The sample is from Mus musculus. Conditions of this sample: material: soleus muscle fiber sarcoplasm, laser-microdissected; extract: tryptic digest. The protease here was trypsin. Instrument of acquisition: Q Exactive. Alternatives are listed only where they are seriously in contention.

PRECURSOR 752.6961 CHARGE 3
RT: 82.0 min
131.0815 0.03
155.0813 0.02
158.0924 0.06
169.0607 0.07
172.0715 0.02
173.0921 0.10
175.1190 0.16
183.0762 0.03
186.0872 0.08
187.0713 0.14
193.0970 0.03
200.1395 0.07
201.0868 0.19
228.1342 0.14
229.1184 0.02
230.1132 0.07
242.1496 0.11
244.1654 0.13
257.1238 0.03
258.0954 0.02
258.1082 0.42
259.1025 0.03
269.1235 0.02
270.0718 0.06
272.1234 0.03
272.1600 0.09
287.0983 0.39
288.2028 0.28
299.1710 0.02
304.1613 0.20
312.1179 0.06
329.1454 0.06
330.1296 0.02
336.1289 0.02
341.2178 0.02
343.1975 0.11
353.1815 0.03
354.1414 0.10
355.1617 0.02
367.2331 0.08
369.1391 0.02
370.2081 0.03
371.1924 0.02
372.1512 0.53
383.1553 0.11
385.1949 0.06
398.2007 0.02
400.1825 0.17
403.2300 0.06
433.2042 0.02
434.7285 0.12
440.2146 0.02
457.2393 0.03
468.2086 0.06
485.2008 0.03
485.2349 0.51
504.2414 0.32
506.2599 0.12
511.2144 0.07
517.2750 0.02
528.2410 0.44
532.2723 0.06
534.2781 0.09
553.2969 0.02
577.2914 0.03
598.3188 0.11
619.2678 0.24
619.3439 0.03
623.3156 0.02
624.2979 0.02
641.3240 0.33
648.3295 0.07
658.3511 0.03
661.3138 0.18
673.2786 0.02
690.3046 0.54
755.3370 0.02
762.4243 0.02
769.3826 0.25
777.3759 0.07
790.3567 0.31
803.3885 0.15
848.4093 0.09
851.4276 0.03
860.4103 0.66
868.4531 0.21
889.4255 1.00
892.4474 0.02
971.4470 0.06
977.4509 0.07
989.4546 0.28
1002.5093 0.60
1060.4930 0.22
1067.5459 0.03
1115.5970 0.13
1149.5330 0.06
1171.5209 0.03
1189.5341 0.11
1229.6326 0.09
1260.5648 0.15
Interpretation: [+57.0215]-NDLQLQVQAEAEGLADAEER
Match probability: 0.80
Other candidates: ND[+57.0215]LQLQVQAEAEGLADAEER - 0.05
Taxon: Mus musculus | Precursor neutral mass: 2255.066 Da
Ions assigned, assuming the first:
y1-NH3	158.0924
int(EG-H2O)	169.0607
b1	172.0715
int(AE-CO)	173.0921
y1	175.1190
int(AE-H2O)	183.0762
int(EG)	187.0713
int(QV-CO)	200.1395
int(AE)	201.0868
int(QV)	228.1342
int(DL)	229.1184
int(LQ)	242.1496
int(AEG)	258.1082
a2	259.1025
b2-NH3	270.0718
int(AEA)	272.1234
b2	287.0983
int(VQA)	299.1710
y2	304.1613
int(EAE-H2O)	312.1179
int(QAE)	329.1454
int(EAE)	330.1296
int(LQV)	341.2178
int(QLQ)	370.2081
int(AEGL)	371.1924
b3-NH3	383.1553
b3	400.1825
y3	433.2042
y4	504.2414
b4-NH3	511.2144
b4	528.2410
y5	619.2678
b5-H2O	623.3156
b5-NH3	624.2979
b5	641.3240
y6-NH3	673.2786
y6	690.3046
b6	769.3826
y7	803.3885
b7-NH3	851.4276
y8	860.4103
b7	868.4531
y9-H2O	971.4470
y9	989.4546
y10	1060.4930
b9	1067.5459
y11-H2O	1171.5209
y11	1189.5341
y12	1260.5648